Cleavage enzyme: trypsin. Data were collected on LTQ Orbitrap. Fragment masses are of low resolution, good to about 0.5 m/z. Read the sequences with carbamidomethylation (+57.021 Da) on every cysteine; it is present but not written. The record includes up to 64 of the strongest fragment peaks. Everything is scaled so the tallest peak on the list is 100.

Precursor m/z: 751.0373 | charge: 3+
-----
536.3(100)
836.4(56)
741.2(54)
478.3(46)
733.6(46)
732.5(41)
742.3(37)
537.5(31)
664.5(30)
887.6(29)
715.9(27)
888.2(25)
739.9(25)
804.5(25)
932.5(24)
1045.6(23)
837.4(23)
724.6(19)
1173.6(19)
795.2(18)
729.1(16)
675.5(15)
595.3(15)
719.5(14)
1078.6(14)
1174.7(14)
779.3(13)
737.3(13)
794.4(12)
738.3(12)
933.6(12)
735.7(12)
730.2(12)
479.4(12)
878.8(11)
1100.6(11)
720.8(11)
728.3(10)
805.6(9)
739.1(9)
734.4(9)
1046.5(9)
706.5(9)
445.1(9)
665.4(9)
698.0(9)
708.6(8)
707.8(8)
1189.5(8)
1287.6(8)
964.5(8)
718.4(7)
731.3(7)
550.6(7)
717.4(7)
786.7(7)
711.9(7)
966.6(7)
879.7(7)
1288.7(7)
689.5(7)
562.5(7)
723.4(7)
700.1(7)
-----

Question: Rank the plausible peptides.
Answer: YREILEQLQNKGDADSSER (prob. 0.99)

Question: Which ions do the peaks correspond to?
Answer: 836.4 [y8], 478.3 [y4], 887.6 [b15^2+], 804.5 [b6], 932.5 [b7], 1045.6 [b8], 837.4 [y8 M+1], 724.6 [y13^2+], 1173.6 [b9], 675.5 [b5], 1078.6 [y10], 1174.7 [b9 M+1], 779.3 [y7], 737.3 [b12^2+], 794.4 [b13^2+], 933.6 [b7 M+1], 479.4 [y4 M+1], 805.6 [b6 M+1], 1046.5 [b8 M+1], 708.6 [b11^2+], 964.5 [y9], 966.6 [y17^2+], 562.5 [b4]